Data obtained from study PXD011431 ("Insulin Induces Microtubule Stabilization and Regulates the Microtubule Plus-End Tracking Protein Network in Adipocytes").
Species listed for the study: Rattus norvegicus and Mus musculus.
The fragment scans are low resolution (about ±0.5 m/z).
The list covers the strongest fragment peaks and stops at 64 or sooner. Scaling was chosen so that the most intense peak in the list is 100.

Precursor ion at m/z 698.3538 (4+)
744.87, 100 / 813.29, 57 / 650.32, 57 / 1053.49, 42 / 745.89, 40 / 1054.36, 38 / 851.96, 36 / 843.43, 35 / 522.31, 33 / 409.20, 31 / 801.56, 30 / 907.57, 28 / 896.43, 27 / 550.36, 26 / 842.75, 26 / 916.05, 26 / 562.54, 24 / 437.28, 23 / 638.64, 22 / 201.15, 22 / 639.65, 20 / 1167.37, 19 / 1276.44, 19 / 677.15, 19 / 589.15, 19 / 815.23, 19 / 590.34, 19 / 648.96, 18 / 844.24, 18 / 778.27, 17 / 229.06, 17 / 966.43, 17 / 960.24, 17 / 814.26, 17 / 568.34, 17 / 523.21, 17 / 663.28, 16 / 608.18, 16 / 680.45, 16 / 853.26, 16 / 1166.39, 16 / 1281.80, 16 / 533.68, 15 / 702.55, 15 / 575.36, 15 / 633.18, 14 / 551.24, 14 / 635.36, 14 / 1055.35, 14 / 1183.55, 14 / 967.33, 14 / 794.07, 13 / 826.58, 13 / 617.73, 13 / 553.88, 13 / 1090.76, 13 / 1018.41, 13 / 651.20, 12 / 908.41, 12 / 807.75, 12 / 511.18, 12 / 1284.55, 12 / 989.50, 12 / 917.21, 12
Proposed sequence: GLEHLLDENRVPDLTQM(+15.99)YQLFSR 99%
Modifications: oxidation on M17; Theoretical neutral mass: 2789.3807 Da; Error: +1.9 ppm; Bonds covered: 14 of 22; Measured neutral mass: 2789.386 Da
Interpreted peaks:
mz,ion
409.20,y3
522.31,y4
650.32,y5
813.29,y6
807.75,y13^2
437.28,b4
550.36,b5
663.28,b6
778.27,b7
511.18,b9^2
744.87,b13^2
801.56,b14^2
851.96,b15^2
916.05,b16^2
989.50,b17^2
1284.55,y10-H2O
635.36,a6
651.20,y5 isotope
814.26,y6 isotope